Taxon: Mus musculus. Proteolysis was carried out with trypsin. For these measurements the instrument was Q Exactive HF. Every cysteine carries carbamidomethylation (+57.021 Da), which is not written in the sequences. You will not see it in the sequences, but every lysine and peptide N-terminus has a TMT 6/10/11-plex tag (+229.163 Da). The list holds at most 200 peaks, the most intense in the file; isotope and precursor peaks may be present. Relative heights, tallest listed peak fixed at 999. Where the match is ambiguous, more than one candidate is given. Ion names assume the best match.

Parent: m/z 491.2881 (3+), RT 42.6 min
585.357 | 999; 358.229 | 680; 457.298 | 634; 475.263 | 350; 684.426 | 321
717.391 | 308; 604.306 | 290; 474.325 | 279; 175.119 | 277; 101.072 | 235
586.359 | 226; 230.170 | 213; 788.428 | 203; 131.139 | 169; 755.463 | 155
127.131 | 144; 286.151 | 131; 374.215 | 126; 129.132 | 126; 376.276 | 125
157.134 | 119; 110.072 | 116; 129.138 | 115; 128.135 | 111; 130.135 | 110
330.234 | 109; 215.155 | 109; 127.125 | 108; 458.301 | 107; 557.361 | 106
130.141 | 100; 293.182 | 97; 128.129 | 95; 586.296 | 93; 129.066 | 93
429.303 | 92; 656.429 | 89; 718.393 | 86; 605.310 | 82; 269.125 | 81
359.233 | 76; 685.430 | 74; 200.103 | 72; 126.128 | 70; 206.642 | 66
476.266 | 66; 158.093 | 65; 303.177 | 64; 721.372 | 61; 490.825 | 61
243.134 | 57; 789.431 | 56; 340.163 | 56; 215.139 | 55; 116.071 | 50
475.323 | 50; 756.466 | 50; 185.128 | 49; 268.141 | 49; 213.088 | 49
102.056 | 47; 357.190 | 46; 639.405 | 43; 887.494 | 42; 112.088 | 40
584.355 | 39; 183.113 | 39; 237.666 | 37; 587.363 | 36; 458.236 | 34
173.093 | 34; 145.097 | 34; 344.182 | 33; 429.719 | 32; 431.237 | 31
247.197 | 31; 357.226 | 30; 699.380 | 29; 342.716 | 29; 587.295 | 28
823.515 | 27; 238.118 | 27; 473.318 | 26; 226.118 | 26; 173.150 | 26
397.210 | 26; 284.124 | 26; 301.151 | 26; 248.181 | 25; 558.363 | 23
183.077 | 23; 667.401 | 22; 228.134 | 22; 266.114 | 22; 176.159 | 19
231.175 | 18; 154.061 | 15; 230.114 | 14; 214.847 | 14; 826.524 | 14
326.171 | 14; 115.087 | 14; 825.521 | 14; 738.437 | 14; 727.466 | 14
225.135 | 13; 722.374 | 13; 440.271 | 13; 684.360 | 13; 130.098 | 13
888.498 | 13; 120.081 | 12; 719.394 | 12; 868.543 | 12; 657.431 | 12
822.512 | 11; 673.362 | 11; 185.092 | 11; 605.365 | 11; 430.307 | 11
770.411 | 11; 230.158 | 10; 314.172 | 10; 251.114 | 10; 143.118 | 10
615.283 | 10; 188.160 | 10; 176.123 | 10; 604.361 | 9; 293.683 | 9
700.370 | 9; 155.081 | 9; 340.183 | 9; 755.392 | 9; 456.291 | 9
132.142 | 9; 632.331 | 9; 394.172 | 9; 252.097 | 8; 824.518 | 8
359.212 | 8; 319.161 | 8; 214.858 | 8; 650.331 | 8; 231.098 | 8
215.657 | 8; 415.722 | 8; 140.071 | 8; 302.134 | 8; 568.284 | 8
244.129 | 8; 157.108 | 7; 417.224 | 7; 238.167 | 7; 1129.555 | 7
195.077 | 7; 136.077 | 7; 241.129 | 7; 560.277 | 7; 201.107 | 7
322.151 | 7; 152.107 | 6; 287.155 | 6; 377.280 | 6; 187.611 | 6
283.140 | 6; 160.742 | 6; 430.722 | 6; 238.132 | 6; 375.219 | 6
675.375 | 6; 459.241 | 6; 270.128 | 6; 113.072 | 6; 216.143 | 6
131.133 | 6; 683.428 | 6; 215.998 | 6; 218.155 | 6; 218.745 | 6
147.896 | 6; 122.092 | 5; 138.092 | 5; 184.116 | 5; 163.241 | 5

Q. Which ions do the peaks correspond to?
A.
175.119,y1
303.177,y2
374.215,y3
187.611,y3²⁺
475.263,y4
238.132,y4²⁺
604.306,y5
717.391,y6
788.428,y7
887.494,y8
358.229,b1
457.298,b2
585.357,b3
684.426,b4
755.463,b5
868.543,b6
157.108,y1-H2O
158.093,y1-NH3
286.151,y2-NH3
357.190,y3-NH3
458.236,y4-NH3
586.296,y5-H2O
699.380,y6-H2O
700.370,y6-NH3
770.411,y7-H2O
440.271,b2-NH3
667.401,b4-NH3
738.437,b5-NH3
330.234,a1
429.303,a2
557.361,a3
656.429,a4
727.466,a5
145.097,int. TA-CO
155.081,int. TA-H2O
157.134,int. AL-CO
173.093,int. TA
185.128,int. AL
200.103,int. AQ
213.088,int. ET-H2O
215.139,int. LE-CO
228.134,int. VQ
231.098,int. ET
243.134,int. LE
283.140,int. TAQ-H2O
284.124,int. ETA-H2O
301.151,int. TAQ
302.134,int. ETA
314.172,int. ALE
326.171,int. LET-H2O
344.182,int. LET
101.072,Imm-Q
102.056,Imm-E
112.088,Imm-R-NH3
230.170,tag ion
126.128,reporter
127.125,reporter
127.131,reporter
128.129,reporter
128.135,reporter
129.132,reporter
129.138,reporter
130.135,reporter
130.141,reporter
131.133,reporter
131.139,reporter
132.142,reporter iso1
176.123,y1 iso1
201.107,int. AQ iso1
231.175,tag ion iso1
287.155,y2-NH3 iso1
359.233,b1 iso1
375.219,y3 iso1
430.307,a2 iso1
458.301,b2 iso1
459.241,y4-NH3 iso1
476.266,y4 iso1
558.363,a3 iso1
586.359,b3 iso1
587.295,y5-H2O iso1
587.363,b3 iso2
605.310,y5 iso1
657.431,a4 iso1
685.430,b4 iso1
718.393,y6 iso1
719.394,y6 iso2
756.466,b5 iso1
789.431,y7 iso1
888.498,y8 iso1

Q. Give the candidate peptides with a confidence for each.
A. QVQVALETAQR
Est. probability: 0.99